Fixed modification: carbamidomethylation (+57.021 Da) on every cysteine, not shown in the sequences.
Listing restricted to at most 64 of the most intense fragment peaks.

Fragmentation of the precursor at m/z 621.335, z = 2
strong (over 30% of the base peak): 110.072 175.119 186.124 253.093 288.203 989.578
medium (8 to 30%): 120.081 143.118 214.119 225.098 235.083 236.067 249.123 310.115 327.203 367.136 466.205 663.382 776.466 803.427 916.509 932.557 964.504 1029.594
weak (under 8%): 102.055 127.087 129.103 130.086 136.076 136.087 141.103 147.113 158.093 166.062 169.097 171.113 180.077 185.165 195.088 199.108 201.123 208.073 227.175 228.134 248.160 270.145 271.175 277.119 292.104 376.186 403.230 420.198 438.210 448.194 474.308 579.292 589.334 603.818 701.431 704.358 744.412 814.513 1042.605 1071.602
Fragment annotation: 175.12 -> y1 +R | 288.20 -> y2 +L | 403.23 -> y3 +D | 663.38 -> y5 +FI | 776.47 -> y6 +I | 932.56 -> y8 +GV | 989.58 -> y9 +G | 253.09 -> b2 +DH | 310.12 -> b3 +G | 367.14 -> b4 +G | 466.21 -> b5 +V | 579.29 -> b6 +I | 158.09 -> y1-NH3 | 271.18 -> y2-NH3 | 235.08 -> b2-H2O | 292.10 -> b3-H2O | 448.19 -> b5-H2O | 225.10 -> a2 | 438.21 -> a5 | 195.09 -> int. HG | 376.19 -> int. FID | 110.07 -> immonium H | 120.08 -> immonium F
Likeliest peptide: DHGGVIFIDLR
ID confidence: almost certain, 99%
Modifications: none; Elemental formula: C56H88N16O16; Monoisotopic mass: 1240.6564 Da; Intensity explained: 63%; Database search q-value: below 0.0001; Source protein: Aspartate--tRNA(Asp/Asn) ligase (aspS, Q7WR42); Position in protein: 29-39; Taxon: Bordetella bronchiseptica; Observed mass: 1240.655 Da; Residues the ladder does not order: D1-H2, F7-I8
Likely interfering peptide: NVLLVDDSIVR [z=2] - 214.12 -> b2 | 327.20 -> b3 | 589.33 -> y5 | 704.36 -> y6 | 803.43 -> y7 | 916.51 -> y8 | 1029.59 -> y9

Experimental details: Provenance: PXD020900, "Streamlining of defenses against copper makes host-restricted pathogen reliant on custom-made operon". Organism(s): Bordetella bronchiseptica. The sample: material: cells; medium: Stainer-Scholte medium. Proteins were proteolysed with trypsin. Instrument used: Q Exactive.